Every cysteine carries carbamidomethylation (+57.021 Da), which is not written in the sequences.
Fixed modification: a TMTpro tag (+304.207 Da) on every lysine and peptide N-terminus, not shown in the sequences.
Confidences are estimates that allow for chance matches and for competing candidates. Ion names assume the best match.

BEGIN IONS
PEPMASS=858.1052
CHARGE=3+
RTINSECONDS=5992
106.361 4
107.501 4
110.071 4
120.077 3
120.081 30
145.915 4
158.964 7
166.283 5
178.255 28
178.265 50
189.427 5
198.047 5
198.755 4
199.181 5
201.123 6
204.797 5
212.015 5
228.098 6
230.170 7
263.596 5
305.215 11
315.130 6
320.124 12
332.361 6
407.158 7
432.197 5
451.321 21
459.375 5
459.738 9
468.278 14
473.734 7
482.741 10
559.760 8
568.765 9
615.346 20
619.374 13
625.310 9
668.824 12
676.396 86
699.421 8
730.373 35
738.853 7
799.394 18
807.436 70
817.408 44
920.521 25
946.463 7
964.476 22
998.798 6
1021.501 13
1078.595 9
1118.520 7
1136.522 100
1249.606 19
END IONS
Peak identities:
ion	m/z
y1	451.321
y3	619.374
y4	676.396
y5	807.436
y6	920.521
y8	1078.595
b1	468.278
b2	615.346
b3	730.373
b4	817.408
b5	964.476
b6	1021.501
b7	1136.522
b8	1249.606
b4-18	799.394
b5-18	946.463
b7-18	1118.520
internal LS	201.123
internal FGD	320.124
internal DSFG	407.158
immonium F	120.081
intact tag	305.215
Putative peptide: YFDSFGDLSSASAIMGN(-17.03)AK
Est. probability: 75%
Precursor neutral mass: 2571.294 Da

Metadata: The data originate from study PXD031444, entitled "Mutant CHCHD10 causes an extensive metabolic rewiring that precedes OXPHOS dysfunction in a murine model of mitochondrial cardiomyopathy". Sampled organism(s): Mus musculus. Sample conditions: material: heart. Enzyme: trypsin. Run on Orbitrap Fusion Lumos, fragmented with HCD.